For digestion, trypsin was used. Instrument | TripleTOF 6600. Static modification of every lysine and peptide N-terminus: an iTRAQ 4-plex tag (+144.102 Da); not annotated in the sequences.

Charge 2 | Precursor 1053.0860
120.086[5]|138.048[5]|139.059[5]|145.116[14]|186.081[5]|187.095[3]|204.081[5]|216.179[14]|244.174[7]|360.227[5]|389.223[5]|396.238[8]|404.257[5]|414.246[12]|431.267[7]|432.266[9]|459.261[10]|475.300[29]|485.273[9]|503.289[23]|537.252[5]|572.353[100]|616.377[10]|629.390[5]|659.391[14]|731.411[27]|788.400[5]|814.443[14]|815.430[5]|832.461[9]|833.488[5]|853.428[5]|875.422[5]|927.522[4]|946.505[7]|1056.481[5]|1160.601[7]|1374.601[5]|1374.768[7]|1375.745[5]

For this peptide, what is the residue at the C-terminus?
That is lysine (K).

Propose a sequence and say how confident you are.
VSTAIDTITLAESSPPSK (99%)

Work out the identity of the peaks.
572.35 → y4
475.30 → y3
731.41 → b6
503.29 → b4
659.39 → y5
814.44 → b7-H2O
216.18 → a1
414.25 → b3-H2O
616.38 → b5
832.46 → b7
485.27 → b4-H2O
432.27 → b3
244.17 → b1
946.51 → y8
1160.60 → y10
1374.77 → y12
360.23 → y2-H2O
404.26 → a3
927.52 → b8-H2O